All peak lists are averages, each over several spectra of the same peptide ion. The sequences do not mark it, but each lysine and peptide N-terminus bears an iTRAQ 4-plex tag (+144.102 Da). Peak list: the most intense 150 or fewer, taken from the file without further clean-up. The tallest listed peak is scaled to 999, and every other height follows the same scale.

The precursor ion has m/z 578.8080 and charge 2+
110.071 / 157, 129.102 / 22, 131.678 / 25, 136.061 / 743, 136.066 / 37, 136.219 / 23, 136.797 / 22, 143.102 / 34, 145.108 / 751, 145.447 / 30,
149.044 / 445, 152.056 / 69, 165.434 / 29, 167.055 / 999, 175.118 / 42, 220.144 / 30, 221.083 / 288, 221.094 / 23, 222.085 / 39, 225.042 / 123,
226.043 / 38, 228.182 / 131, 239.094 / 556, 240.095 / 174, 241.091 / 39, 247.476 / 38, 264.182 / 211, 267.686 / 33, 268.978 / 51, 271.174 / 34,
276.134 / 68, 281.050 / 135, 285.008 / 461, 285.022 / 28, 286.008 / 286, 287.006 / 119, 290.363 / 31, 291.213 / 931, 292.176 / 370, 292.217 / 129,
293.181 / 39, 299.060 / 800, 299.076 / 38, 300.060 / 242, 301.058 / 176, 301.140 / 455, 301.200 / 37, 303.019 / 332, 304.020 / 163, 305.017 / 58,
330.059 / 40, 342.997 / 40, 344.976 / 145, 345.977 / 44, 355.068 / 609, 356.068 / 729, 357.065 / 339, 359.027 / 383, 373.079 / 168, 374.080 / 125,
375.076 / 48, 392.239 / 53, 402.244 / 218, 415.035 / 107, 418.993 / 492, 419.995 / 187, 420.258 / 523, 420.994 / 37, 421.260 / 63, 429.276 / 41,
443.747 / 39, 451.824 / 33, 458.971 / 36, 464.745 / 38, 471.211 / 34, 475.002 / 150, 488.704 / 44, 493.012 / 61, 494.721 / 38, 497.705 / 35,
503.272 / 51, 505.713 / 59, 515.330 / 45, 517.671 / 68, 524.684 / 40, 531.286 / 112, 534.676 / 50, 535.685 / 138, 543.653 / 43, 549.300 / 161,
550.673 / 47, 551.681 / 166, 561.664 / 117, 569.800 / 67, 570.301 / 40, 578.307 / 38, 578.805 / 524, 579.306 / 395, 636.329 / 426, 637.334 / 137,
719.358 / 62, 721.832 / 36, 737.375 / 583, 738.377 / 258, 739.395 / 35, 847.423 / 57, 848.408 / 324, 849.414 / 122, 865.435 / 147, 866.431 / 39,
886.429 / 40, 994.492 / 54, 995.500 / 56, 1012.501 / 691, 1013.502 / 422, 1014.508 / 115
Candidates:
1. FQTSEEK [0.99]
Mods: only the fixed ones
Intensity explained: 26%
Peak annotations:
mz,ion
145.108,whole tag
264.182,a1
291.213,y1
292.176,b1
292.217,y1 iso1
293.181,b1 iso1
392.239,a2
402.244,y2-H2O
420.258,y2
421.260,y2 iso1
503.272,b3-H2O
531.286,y3-H2O
549.300,y3
569.800,precursor-H2O++
570.301,precursor-H2O++ iso1
578.805,precursor++
579.306,precursor++ iso1
636.329,y4
637.334,y4 iso1
719.358,b5-H2O
847.423,y6-H2O
865.435,y6
866.431,y6 iso1

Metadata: Organism: Plasmodium falciparum. MS2 fragmentation method: HCD.